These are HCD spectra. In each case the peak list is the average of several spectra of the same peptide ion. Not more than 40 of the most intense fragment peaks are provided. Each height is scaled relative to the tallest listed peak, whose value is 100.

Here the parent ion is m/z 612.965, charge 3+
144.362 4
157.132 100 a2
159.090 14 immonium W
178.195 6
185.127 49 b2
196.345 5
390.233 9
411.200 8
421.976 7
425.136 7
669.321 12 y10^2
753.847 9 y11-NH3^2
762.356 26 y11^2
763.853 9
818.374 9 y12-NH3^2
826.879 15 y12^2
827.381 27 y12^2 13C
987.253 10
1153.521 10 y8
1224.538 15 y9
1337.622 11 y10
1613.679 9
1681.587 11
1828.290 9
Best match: ALEWLADIW[Oxidation]WDDK[Oxidation]K[Oxidation]
Confidence: less likely, 35%
Other candidates: ALEWLADIWW[Oxidation]DDK[Oxidation]K[Oxidation], less likely, 35%; ALEW[Oxidation]LADIWWDDK[Oxidation]K[Oxidation], less likely, 15%